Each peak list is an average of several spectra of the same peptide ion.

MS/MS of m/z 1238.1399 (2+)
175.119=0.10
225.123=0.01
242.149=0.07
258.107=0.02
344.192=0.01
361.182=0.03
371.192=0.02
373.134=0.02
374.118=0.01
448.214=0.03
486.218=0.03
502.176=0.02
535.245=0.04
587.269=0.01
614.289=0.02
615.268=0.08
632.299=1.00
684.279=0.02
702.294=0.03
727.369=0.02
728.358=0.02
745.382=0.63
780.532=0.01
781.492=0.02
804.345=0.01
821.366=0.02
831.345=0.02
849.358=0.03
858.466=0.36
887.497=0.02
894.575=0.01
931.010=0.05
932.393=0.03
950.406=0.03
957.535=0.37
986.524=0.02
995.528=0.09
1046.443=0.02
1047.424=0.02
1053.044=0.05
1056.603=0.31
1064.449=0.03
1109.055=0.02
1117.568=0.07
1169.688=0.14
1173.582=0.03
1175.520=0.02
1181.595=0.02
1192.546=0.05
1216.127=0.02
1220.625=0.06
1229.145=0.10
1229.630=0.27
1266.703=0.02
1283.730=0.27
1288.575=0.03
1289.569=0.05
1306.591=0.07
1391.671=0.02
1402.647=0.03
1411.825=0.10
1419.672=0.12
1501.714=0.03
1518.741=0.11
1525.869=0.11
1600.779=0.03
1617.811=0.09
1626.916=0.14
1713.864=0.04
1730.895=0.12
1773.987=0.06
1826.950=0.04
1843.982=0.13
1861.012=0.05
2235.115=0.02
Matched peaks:
175.119  y1
361.182  y3
448.214  y4
535.245  y5
632.299  y6
745.382  y7
858.466  y8
957.535  y9
1056.603  y10
1169.688  y11
1283.730  y12
1411.825  y13
1525.869  y14
1626.916  y15
1773.987  y16
887.497  y16²⁺
1861.012  y17
931.010  y17²⁺
995.528  y18²⁺
1053.044  y19²⁺
1117.568  y20²⁺
1181.595  y21²⁺
242.149  b2
371.192  b3
486.218  b4
702.294  b6
849.358  b7
950.406  b8
1064.449  b9
1192.546  b10
1306.591  b11
1419.672  b12
1518.741  b13
1617.811  b14
1730.895  b15
1843.982  b16
614.289  y6-H2O
727.369  y7-H2O
728.358  y7-NH3
1266.703  y12-NH3
986.524  y18-H2O²⁺
1109.055  y20-NH3²⁺
225.123  b2-NH3
684.279  b6-H2O
831.345  b7-H2O
932.393  b8-H2O
1046.443  b9-H2O
1047.424  b9-NH3
1175.520  b10-NH3
1288.575  b11-H2O
1289.569  b11-NH3
1402.647  b12-NH3
1501.714  b13-NH3
1600.779  b14-NH3
1713.864  b15-NH3
1826.950  b16-NH3
821.366  a7
1391.671  a12
1229.630  precursor-NH3²⁺
258.107  internal QE
344.192  internal TNK
373.134  internal QED
374.118  internal EDE
502.176  internal QEDE
Putative IDs:
#1 LQEDESFTNKNIVVILPSSGER (99%)
Modifications: none | Formula: C107H175N29O38 | Theoretical neutral mass: 2474.2653 Da | Source protein: Cysteine synthase A (cysK, P0ABK5)

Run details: Derived from Escherichia coli. Spectra were acquired by HCD fragmentation.